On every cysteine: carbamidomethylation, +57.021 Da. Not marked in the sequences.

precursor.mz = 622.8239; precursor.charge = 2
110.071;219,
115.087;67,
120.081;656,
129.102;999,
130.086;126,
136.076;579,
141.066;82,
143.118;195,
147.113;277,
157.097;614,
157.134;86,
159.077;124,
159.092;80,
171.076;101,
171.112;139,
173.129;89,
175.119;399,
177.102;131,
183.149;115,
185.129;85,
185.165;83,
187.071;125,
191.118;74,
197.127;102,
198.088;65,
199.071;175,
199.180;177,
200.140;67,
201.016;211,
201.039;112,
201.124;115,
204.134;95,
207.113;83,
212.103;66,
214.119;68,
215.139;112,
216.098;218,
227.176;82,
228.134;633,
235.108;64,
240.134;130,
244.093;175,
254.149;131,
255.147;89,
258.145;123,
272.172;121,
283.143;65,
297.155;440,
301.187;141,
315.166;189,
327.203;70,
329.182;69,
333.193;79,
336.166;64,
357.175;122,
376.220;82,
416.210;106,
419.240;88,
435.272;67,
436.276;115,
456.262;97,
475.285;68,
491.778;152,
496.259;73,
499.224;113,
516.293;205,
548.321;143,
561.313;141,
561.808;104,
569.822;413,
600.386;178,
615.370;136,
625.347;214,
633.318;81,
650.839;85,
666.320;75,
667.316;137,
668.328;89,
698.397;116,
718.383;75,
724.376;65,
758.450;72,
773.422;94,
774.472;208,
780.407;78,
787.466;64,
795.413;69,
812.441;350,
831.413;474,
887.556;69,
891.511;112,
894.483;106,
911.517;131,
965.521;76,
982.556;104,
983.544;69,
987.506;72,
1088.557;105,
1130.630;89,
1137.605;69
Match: [Carbamyl]-LTGVPTHYWK, probability 90%
Error: -1.4 ppm | Share of listed intensity explained: 32% | Measured neutral mass: 1243.633 Da
Explained peaks:
110.071 → imm(H)
129.102 → a1
130.086 → y1-17
136.076 → imm(Y)
147.113 → y1
157.097 → b1
159.092 → imm(W)
240.134 → b2-18
254.149 → GVP internal
258.145 → b2
297.155 → b3-18
315.166 → b3
333.193 → y2
336.166 → PTH internal
416.210 → y6^2
496.259 → y3
633.318 → y4
831.413 → y6
987.506 → y8
1088.557 → y9

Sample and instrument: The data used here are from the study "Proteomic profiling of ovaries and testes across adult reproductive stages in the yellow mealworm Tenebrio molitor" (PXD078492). Sample: Tenebrio molitor. The sample: material: ovary; time: 1 days post-eclosion. Digestion of the proteins employed trypsin. Which instrument and fragmentation? Q Exactive HF and HCD.